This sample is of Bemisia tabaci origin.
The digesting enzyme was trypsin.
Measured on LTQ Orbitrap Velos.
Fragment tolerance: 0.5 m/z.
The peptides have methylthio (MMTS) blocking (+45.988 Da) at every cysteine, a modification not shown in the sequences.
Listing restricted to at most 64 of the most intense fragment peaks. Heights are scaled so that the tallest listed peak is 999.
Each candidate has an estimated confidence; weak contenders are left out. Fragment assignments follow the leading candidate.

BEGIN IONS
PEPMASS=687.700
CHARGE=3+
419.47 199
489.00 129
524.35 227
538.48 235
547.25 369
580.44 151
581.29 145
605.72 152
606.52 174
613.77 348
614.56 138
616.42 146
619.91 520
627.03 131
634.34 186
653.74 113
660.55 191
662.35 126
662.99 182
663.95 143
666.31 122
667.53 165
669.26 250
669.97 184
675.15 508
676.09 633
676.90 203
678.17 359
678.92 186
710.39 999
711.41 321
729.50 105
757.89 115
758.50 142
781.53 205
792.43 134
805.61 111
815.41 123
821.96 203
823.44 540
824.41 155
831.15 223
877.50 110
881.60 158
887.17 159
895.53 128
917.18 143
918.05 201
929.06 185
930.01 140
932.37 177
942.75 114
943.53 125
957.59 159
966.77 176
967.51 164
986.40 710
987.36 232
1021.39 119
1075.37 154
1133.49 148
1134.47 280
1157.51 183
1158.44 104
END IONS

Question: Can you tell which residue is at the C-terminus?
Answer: R, arginine.

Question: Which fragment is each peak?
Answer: y4 = 547.25, y5 = 710.39, y6 = 823.44, y7 = 986.40, b5 = 634.34, b7 = 877.50, b8++ = 489.00, b9++ = 538.48, b10++ = 619.91, b11++ = 676.09, b12++ = 757.89, b13++ = 821.96, b14++ = 895.53, b11-H2O++ = 667.53, y5 isotope = 711.41, y6 isotope = 824.41, y7 isotope = 987.36

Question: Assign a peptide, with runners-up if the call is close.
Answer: KVNYEKDVVYLYQFPR (prob. 99%)

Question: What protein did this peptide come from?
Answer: Thioredoxin-like fold domain-containing protein (BEMITA_LOCUS5156, A0A9P0A7T7), residues 53 to 68.